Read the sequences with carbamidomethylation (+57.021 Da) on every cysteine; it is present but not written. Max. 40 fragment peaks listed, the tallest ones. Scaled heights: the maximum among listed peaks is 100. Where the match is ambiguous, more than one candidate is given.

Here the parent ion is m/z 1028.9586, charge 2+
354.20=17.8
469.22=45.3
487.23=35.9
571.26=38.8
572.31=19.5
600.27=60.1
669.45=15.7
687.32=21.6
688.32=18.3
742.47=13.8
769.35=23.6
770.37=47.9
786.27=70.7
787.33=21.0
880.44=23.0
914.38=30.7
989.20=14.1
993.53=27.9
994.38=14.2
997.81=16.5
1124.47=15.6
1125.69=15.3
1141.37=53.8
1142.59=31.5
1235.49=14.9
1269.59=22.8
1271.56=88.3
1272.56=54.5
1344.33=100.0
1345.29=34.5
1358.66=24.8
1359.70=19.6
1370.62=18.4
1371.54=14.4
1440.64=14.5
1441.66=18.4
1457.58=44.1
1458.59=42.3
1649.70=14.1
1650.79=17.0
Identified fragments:
b3-H2O: 354.20
b4-H2O: 469.22
b4: 487.23
y4: 571.26
b5: 600.27
b6-H2O: 669.45
b6: 687.32
y6-NH3: 769.35
b7-H2O: 770.37
y6: 786.27
y6 iso1: 787.33
y7: 914.38
y9-NH3: 1124.47
y9: 1141.37
y10: 1269.59
b11: 1271.56
b11 iso1: 1272.56
b12: 1358.66
b12 iso1: 1359.70
y11: 1370.62
y11 iso1: 1371.54
y12-NH3: 1440.64
y12: 1457.58
y12 iso1: 1458.59
b14: 1649.70
b14 iso1: 1650.79
Putative peptide: [Formyl]-ELTDISTQLNQSQYM[Oxidation]NQ (0.85)
Modified residues: formylation on the N-terminus and oxidation on M15 | Explained intensity: 71% | Taxon: Trypanosoma cruzi

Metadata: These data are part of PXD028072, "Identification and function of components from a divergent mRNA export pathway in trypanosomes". Organism(s): Trypanosoma cruzi Dm28c. Experimental condition: strain: Dm28c; treatment: pull-down bait TcSub2. The sample was digested using trypsin. For these measurements the instrument was LTQ Orbitrap XL ETD. Expect fragment mass errors of up to 0.5 m/z.